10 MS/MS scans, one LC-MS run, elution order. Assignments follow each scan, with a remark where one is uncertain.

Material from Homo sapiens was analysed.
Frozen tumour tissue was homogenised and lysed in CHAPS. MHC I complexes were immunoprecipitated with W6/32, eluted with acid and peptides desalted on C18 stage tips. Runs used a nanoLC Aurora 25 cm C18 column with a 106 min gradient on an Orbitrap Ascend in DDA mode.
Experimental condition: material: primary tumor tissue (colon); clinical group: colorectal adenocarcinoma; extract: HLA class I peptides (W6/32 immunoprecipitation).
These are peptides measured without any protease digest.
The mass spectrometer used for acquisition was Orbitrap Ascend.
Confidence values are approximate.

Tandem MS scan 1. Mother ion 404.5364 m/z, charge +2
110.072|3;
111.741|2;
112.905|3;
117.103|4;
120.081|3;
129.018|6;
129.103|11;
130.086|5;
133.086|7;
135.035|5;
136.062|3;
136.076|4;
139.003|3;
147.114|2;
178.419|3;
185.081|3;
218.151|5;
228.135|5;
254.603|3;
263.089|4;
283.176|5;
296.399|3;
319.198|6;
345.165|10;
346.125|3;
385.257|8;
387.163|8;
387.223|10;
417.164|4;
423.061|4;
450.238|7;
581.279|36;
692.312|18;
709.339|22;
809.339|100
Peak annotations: none made
Peptide: not identified

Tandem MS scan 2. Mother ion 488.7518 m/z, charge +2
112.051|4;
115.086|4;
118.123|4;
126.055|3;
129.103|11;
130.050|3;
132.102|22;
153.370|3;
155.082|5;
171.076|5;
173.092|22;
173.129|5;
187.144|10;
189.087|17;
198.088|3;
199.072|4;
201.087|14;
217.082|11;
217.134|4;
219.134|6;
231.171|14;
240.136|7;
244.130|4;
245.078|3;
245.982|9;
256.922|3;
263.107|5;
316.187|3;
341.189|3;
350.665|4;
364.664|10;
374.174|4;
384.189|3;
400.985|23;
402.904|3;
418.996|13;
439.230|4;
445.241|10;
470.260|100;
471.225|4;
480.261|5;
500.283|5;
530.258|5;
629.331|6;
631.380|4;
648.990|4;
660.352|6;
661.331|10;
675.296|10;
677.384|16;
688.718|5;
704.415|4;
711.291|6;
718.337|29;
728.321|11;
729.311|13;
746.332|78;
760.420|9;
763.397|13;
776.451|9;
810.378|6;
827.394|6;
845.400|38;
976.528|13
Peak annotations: 132.102 -> y1; 231.171 -> y2; 631.380 -> y6; 760.420 -> y7; 217.082 -> b2; 675.296 -> b6; 746.332 -> b7; 845.400 -> b8; 199.072 -> b2-H2O; 728.321 -> b7-H2O; 729.311 -> b7-NH3; 364.664 -> b7-H2O^2; 827.394 -> b8-H2O; 189.087 -> a2; 718.337 -> a7
Peptide: SEEKNSAVL
Estimated probability: 95%

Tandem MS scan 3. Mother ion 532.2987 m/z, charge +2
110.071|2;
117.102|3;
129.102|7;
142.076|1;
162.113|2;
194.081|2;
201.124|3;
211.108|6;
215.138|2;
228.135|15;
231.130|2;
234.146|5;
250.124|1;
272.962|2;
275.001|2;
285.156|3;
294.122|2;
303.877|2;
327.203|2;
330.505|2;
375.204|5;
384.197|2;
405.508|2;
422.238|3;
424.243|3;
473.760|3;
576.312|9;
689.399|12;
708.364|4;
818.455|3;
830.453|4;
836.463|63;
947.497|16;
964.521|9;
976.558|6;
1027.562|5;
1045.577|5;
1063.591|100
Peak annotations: 234.146 -> y2; 576.312 -> y5; 689.399 -> y6; 836.463 -> y7; 964.521 -> y8; 228.135 -> b2; 375.204 -> b3; 830.453 -> b7; 129.102 -> y1-H2O; 818.455 -> y7-H2O; 947.497 -> y8-NH3; 473.760 -> y8-H2O^2; 211.108 -> b2-NH3; 1063.591 -> prec
Peptide: VQFIGRESK
Estimated probability: 95%

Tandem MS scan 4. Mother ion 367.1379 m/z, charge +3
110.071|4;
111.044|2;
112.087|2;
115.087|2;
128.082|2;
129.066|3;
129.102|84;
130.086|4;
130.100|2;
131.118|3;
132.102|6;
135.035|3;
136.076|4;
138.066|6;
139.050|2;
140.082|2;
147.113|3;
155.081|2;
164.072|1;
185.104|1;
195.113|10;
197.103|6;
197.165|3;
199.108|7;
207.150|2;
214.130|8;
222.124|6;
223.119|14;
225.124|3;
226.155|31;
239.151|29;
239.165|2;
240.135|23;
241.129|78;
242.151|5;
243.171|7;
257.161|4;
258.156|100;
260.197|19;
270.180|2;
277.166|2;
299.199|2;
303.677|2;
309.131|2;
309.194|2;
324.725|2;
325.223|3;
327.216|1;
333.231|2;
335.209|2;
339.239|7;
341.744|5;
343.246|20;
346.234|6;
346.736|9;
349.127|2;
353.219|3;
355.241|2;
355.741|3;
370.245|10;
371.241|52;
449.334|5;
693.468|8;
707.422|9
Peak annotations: none made
Peptide: unknown

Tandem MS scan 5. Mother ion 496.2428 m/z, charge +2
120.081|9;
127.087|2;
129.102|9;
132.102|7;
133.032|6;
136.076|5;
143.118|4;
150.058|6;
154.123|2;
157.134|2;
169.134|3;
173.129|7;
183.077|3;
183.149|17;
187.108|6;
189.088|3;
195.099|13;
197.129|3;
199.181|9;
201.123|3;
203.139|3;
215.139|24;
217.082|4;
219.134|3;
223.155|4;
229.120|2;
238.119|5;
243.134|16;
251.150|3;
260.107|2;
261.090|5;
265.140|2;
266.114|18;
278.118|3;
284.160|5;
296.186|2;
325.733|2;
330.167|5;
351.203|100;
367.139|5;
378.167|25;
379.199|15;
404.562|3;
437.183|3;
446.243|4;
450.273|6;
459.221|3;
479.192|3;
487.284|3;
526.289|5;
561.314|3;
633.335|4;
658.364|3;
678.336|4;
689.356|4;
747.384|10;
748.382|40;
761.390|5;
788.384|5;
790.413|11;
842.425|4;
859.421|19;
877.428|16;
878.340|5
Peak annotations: none made
Peptide: unidentified

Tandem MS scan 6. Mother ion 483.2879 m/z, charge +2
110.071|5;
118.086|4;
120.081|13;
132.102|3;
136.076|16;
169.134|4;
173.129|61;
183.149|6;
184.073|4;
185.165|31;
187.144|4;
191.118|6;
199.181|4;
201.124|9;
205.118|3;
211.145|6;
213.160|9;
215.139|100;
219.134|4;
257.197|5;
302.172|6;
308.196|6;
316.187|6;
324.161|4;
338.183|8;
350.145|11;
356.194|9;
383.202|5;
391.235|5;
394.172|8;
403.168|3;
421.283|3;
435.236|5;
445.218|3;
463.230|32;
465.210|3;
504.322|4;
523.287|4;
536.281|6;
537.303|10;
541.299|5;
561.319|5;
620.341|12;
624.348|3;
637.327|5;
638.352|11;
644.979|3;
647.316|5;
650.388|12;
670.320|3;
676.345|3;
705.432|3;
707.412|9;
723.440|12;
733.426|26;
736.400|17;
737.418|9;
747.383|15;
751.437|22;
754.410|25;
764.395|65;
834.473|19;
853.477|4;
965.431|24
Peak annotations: 118.086 -> y1; 215.139 -> y2; 316.187 -> y3; 211.145 -> b2; 308.196 -> b3; 421.283 -> b4; 650.388 -> b6; 751.437 -> b7; 737.418 -> y7-H2O; 834.473 -> y8-H2O; 504.322 -> b5-H2O; 733.426 -> b7-H2O; 183.149 -> a2; 723.440 -> a7; 537.303 -> int. PPLTQ; 541.299 -> int. PLTQT; 638.352 -> int. PPLTQT
Peptide: IPPLTQTPV
Estimated probability: 95%

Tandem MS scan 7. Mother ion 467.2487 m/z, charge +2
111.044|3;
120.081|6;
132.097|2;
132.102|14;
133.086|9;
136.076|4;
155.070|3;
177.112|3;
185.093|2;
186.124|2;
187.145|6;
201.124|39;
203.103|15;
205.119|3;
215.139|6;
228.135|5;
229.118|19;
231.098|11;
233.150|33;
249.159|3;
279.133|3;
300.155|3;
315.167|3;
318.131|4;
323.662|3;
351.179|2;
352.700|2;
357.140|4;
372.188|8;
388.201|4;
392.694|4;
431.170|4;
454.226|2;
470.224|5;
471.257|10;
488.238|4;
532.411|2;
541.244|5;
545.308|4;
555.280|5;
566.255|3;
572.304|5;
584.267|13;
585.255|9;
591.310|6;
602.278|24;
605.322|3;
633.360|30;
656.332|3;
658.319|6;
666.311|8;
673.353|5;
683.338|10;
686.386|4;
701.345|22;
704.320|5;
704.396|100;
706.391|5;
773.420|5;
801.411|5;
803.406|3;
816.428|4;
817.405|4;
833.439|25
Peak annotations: 132.102 -> y1; 233.150 -> y2; 231.098 -> b2; 318.131 -> b3; 488.238 -> b5; 602.278 -> b6; 701.345 -> b7; 215.139 -> y2-H2O; 357.140 -> b4-H2O; 470.224 -> b5-H2O; 584.267 -> b6-H2O; 585.255 -> b6-NH3; 683.338 -> b7-H2O; 203.103 -> a2; 673.353 -> a7; 315.167 -> int. NVT; 372.188 -> int. SGLN
Peptide: TESGLNVTL
Estimated probability: 95%

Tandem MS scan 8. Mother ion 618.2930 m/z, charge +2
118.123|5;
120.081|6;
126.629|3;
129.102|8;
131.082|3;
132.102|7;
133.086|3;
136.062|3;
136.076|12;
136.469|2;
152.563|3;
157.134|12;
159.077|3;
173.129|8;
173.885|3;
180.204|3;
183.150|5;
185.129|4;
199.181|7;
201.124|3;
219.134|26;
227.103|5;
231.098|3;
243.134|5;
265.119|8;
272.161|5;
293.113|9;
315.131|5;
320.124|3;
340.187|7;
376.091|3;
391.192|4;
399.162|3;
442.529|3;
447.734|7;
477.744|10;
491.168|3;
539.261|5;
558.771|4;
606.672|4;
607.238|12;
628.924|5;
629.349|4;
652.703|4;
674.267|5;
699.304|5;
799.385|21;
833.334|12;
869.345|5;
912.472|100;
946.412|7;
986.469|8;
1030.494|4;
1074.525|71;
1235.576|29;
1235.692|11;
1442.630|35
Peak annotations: 132.102 -> y1; 219.134 -> y2; 629.349 -> y6; 293.113 -> b2; 607.238 -> b5; 833.334 -> b7; 946.412 -> b8; 201.124 -> y2-H2O; 272.161 -> y3-H2O; 265.119 -> a2; 1235.576 -> prec; 136.076 -> imm Y
Peptide: YEAQDPEIASL
Estimated probability: 98%

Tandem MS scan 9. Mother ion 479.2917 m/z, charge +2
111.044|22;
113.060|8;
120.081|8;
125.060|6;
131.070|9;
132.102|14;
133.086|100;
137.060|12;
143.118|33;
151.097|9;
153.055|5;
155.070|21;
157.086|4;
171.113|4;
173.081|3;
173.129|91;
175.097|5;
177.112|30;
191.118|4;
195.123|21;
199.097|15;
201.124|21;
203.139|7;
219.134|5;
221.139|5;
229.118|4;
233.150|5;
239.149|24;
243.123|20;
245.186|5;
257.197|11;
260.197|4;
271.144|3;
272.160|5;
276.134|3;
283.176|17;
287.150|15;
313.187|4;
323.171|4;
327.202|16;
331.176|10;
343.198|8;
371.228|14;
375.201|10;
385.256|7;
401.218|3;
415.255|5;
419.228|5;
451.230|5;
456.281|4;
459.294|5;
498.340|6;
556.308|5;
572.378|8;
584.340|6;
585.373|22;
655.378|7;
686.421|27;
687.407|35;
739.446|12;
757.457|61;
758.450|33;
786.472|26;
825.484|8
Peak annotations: 132.102 -> y1; 385.256 -> y3; 498.340 -> y4; 585.373 -> y5; 686.421 -> y6; 757.457 -> y7; 201.124 -> b2; 272.160 -> b3; 739.446 -> y7-H2O; 173.129 -> a2
Peptide: SLATSLPRL
Estimated probability: 98%

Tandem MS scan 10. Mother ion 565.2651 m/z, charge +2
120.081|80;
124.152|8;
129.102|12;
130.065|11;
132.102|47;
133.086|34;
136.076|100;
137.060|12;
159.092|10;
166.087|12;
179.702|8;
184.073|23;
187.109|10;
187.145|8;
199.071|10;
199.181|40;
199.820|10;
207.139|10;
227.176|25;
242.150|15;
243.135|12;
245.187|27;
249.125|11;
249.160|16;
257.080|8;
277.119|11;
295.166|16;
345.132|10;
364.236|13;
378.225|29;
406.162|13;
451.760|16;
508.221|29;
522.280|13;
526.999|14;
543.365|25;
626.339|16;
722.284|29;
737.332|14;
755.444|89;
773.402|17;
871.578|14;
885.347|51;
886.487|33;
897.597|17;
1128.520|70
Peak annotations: 132.102 -> y1; 245.187 -> y2; 277.119 -> b2; 406.162 -> b3; 722.284 -> b6; 885.347 -> b7; 227.176 -> y2-H2O; 249.125 -> a2; 120.081 -> imm F; 136.076 -> imm Y
Peptide: FEEAMNYLL
Estimated probability: 90%